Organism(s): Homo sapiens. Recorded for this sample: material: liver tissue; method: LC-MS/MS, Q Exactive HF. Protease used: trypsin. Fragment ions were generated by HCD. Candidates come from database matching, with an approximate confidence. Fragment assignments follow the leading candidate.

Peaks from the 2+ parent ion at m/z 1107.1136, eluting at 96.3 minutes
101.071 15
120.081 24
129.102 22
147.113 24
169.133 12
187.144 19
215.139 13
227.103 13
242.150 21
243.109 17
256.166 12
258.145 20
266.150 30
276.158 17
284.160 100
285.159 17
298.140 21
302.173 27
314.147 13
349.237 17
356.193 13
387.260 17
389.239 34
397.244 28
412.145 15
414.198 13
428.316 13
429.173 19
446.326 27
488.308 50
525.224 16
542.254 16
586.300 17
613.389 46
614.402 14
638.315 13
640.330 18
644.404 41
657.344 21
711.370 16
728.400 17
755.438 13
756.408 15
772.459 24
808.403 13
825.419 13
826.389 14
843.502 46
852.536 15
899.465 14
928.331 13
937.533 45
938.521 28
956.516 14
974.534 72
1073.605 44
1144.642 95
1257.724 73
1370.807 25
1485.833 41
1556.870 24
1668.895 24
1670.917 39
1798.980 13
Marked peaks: y1 at 147.113, y2 at 276.158, y3 at 389.239, y4 at 488.308, y6 at 644.404, y7 at 772.459, y8 at 843.502, y9 at 974.534, y10 at 1073.605, y11 at 1144.642, y12 at 1257.724, y13 at 1370.807, y14 at 1485.833, y15 at 1556.870, y16 at 1670.917, y17 at 1798.980, b3 at 302.173, b7 at 728.400, b9 at 956.516, y1-H2O at 129.102, y2-H2O at 258.145, y7-NH3 at 755.438, b3-H2O at 284.160, b4-H2O at 397.244, b6-NH3 at 640.330, b7-NH3 at 711.370, b8-H2O at 825.419, b8-NH3 at 826.389, int(TI-CO) at 187.144, int(TI) at 215.139, int(IQ) at 242.150, int(QN) at 243.109, int(GVV) at 256.166, int(QNA) at 314.147, int(IQN) at 356.193, int(NADI) at 414.198, int(QNAD) at 429.173, immonium Q at 101.071
Rank 1: LSTIQNADIIAVMAQGVVIEK (confident)
Mods: none | Error: -0.5 ppm | Bonds covered: 17 of 20 | Organism: Homo sapiens | Precursor neutral mass: 2212.213 Da | Residues the ladder does not order: L1-T3, G16-V17